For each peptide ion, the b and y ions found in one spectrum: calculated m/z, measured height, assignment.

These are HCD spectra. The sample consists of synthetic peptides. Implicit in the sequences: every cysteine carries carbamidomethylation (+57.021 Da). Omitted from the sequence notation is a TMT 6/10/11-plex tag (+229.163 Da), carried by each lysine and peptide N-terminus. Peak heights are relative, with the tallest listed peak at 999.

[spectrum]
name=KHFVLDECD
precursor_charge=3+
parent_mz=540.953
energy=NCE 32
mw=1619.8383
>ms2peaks
134.04=180 (y1); 294.08=280 (y2); 294.22=20 (b1++); 362.75=160 (b2++); 436.28=440 (b3++); 485.82=569 (b4++); 542.36=280 (b5++); 587.43=20 (b1)
599.87=999 (b6++); 664.39=549 (b7++); 744.41=30 (b8++)

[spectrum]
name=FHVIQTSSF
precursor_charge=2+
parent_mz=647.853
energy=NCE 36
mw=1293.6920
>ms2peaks
166.09=120 (y1); 253.12=140 (y2); 340.15=10 (y3); 363.73=120 (b4++); 377.24=130 (b1); 427.76=190 (b5++); 478.28=30 (b6++); 514.30=999 (b2)
613.37=939 (b3); 726.45=559 (b4); 854.51=130 (b5); 955.56=10 (b6)

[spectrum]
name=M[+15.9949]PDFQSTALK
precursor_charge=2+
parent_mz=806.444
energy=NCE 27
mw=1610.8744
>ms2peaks
376.28=500 (y1); 377.21=999 (b1); 474.26=10 (b2); 489.36=180 (y2); 560.40=160 (y3); 589.29=310 (b3); 618.35=160 (y9++); 661.44=130 (y4)
736.35=60 (b4); 748.48=210 (y5); 864.41=30 (b5); 876.54=90 (y6); 951.44=20 (b6); 1023.60=340 (y7); 1123.53=40 (b8); 1138.63=20 (y8)
1235.68=480 (y9)

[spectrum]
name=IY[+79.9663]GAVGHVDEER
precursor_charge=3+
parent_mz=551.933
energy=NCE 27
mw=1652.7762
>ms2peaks
175.12=230 (y1); 304.16=649 (y2); 343.25=30 (b1); 392.68=619 (y6++); 421.19=899 (y7++); 433.20=160 (y3); 470.73=240 (y8++); 504.25=999 (b7++)
506.25=20 (y9++); 548.23=480 (y4); 553.78=280 (b8++); 611.30=270 (b9++); 643.31=70 (b3); 647.30=549 (y5); 656.27=20 (y11++); 675.82=430 (b10++)
714.34=310 (b4); 740.34=140 (b11++); 784.36=80 (y6); 813.41=270 (b5); 841.38=140 (y7); 870.43=230 (b6)

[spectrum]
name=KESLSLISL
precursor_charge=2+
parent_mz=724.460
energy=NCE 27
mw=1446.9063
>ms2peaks
219.13=40 (y2); 332.22=10 (y3); 458.80=30 (b4++); 502.31=80 (b5++); 558.86=430 (b6++); 615.40=999 (b7++); 658.91=420 (b8++); 716.47=10 (b2)
916.59=10 (b4); 1003.62=10 (b5); 1116.70=30 (b6); 1229.79=20 (b7)